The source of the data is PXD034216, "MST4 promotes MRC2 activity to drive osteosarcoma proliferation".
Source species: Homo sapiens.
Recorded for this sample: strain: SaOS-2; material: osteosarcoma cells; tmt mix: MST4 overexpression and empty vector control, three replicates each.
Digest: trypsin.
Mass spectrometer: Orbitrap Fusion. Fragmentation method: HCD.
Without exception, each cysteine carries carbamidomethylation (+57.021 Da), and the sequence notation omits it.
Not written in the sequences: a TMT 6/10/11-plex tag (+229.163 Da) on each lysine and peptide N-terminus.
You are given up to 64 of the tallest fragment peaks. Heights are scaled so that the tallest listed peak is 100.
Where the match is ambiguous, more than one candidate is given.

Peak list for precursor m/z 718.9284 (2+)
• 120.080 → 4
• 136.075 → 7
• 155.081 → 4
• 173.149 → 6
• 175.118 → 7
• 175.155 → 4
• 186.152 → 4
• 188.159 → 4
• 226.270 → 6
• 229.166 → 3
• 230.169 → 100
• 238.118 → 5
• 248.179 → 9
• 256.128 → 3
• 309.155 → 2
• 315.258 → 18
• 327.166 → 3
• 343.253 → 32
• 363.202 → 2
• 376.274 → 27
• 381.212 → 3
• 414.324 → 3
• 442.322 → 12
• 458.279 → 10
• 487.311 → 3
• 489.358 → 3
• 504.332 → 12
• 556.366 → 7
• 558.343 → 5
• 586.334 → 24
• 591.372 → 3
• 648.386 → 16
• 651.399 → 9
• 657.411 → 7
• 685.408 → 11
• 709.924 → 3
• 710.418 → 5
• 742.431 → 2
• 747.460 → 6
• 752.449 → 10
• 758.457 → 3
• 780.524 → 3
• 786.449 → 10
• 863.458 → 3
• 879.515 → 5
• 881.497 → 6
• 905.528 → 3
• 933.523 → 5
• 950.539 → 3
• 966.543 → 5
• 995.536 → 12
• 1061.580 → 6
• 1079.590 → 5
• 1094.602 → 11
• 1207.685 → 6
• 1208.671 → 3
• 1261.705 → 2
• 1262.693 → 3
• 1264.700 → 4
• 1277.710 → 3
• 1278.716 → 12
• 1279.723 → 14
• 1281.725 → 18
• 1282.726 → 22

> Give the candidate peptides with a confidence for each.
LVNETFQK
Assignment confidence: confident

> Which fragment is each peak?
whole tag	230.169
b1	343.253
y1	376.274
a1	315.258
b2	442.322
y6	995.536
y2	504.332
y7	1094.602
b4	685.408
y4	752.449
b5	786.449
y3	651.399
b3	556.366
a4	657.411
b7	1061.580
y5	881.497
precursor-NH3++	710.418
b6	933.523
imm F	120.080
y2-NH3	487.311
a2	414.324
precursor-H2O++	709.924
a6	905.528
a5	758.457

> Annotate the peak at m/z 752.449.
That's y4 at m/z 752.449, in other words the last 4 residues (TFQK), charge 1+.

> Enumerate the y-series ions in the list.
y1, y2, y3, y4, y5, y6 and y7.

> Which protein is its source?
Nipped-B-like protein (NIPBL, Q6KC79), residues 1905 to 1912.

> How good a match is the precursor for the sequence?
Theory gives m/z 718.9293; the error is then -1.3 ppm.